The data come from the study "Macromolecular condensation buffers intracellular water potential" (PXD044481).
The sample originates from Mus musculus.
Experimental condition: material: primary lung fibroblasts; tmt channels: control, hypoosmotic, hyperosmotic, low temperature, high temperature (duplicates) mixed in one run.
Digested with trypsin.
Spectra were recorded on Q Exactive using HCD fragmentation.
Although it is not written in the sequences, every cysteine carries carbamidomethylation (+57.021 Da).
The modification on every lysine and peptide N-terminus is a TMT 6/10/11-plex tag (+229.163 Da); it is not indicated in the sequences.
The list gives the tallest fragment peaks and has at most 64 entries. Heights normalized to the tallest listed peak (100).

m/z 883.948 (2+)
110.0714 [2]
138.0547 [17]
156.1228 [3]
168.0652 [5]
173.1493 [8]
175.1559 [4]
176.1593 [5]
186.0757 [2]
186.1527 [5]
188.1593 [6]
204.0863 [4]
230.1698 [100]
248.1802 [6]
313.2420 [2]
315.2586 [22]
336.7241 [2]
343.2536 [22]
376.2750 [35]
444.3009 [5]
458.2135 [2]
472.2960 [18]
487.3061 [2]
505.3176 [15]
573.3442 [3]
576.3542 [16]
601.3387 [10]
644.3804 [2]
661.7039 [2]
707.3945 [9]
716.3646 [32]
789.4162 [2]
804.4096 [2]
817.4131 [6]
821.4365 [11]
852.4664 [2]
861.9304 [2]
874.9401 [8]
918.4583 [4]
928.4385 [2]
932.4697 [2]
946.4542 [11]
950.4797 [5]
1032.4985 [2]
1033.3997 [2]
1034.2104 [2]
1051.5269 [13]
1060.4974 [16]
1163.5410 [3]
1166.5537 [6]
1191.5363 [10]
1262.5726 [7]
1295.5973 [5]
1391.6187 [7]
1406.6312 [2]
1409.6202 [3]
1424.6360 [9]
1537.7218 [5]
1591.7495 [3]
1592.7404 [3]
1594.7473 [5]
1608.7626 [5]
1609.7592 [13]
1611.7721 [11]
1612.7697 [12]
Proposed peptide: IEEDTENMAEK
Conf.: 99%
Mods: only the fixed ones | Formula: C68[13C]8H125N15[15N]2O28S | Share of listed intensity explained: 74% | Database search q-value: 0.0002 | From protein: Vacuolar protein sorting-associated protein 37B (Vps37b, Q8R0J7) | Species: Mus musculus | Measured neutral mass: 1765.881 Da | Order not fixed by the main ion series: none
Annotated peaks: cleaved tag at 230.1698, a1 at 315.2586, b1 at 343.2536, y1 at 376.2750, a2 at 444.3009, b2 at 472.2960, y2-H2O at 487.3061, y2 at 505.3176, a3 at 573.3442, y3 at 576.3542, b3 at 601.3387, y4 at 707.3945, b4 at 716.3646, a5 at 789.4162, y5-NH3 at 804.4096, b5 at 817.4131, y5 at 821.4365, parent-H2O²⁺ at 874.9401, a6 at 918.4583, b6-H2O at 928.4385, y6-H2O at 932.4697, b6 at 946.4542, y6 at 950.4797, a7 at 1032.4985, y7 at 1051.5269, b7 at 1060.4974, a8 at 1163.5410, y8 at 1166.5537, b8 at 1191.5363, b9 at 1262.5726, y9 at 1295.5973, b10 at 1391.6187, y10-H2O at 1406.6312, y10 at 1424.6360